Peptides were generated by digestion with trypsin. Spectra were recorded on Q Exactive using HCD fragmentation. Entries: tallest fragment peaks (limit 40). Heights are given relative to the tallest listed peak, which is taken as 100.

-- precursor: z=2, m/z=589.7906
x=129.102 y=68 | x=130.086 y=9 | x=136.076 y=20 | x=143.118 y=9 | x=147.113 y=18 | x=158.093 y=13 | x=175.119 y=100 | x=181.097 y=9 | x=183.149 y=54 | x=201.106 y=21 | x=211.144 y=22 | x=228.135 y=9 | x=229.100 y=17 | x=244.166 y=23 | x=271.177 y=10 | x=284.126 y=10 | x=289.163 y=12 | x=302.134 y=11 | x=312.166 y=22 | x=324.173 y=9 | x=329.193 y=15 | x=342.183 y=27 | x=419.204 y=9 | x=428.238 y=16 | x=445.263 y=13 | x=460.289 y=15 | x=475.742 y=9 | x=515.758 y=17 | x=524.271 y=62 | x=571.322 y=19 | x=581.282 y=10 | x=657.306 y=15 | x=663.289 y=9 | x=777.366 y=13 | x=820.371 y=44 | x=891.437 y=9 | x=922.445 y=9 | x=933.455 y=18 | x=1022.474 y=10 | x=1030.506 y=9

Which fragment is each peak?
Imm-Y (136.076) | y1-17 (158.093) | y1 (175.119) | internal PI-28 (183.149) | a2 (201.106) | internal PI (211.144) | b2 (229.100) | b3-18 (324.173) | b3 (342.183) | y6^2+ (419.204) | y3-17 (428.238) | y3 (445.263) | y7^2+ (475.742) | y8-17^2+ (515.758) | y8^2+ (524.271) | precursor-17^2+ (581.282) | y5-17 (657.306) | y6-17 (820.371) | y7-17 (933.455) | y8-17 (1030.506)

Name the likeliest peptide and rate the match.
MPIYNDNRR, secure, 99%

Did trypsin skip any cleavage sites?
1, located after R8.

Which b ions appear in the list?
b2 and b3.

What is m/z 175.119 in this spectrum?
m/z 175.119 is identified as y1, representing the last residue (R), charge 1+.